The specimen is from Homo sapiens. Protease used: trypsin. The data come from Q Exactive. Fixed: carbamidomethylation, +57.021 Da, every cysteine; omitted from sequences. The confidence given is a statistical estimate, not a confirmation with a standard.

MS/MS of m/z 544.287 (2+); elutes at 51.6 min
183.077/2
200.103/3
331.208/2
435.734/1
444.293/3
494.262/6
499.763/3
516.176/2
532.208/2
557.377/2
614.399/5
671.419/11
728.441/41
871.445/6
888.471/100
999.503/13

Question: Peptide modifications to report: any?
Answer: The answer is no.

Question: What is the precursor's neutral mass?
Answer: (m/z − 1.00728) × 2 = 1086.559 Da.

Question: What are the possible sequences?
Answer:
1. AQCGGGLLGVR | confident

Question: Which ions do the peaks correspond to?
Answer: [(331.21, "y3"), (444.29, "y4"), (557.38, "y5"), (614.40, "y6"), (671.42, "y7"), (728.44, "y8"), (888.47, "y9"), (200.10, "b2"), (871.45, "y9-NH3"), (999.50, "y10-NH3"), (183.08, "b2-NH3")]

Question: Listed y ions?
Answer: y3, y4, y5, y6, y7, y8 and y9.

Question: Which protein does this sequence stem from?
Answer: Versican core protein (VCAN, P13611), residues 313 to 323.